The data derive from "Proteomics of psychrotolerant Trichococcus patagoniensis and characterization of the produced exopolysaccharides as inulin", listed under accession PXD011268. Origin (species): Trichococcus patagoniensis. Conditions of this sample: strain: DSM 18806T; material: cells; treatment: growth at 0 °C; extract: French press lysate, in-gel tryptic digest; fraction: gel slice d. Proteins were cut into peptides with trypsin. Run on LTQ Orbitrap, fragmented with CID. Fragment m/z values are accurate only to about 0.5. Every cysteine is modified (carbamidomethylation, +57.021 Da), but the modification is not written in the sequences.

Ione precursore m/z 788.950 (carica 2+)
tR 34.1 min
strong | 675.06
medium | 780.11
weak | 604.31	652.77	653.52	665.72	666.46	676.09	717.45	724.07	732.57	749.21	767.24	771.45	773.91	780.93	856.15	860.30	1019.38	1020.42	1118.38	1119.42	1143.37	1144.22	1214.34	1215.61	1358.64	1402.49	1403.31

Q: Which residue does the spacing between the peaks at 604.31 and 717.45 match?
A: The separation is 113.14, consistent with leucine or isoleucine (L/I) at residue mass 113.08.

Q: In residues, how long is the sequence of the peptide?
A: Peptide length = 14 residues.

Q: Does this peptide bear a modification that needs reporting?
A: No, nothing to report.

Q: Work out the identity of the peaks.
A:
604.31 y6
717.45 y7 +L
675.06 y12^2
1402.49 b13
1019.38 y9-17
1118.38 y10-17
780.11 precursor-18^2
1020.42 y9-17 iso1
1119.42 y10-17 iso1
1403.31 b13 iso1

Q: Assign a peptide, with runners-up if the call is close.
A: LDNVVYRLGLASTR (prob. 0.99)

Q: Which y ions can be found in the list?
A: y6, y7 and y12.

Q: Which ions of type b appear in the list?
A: b13.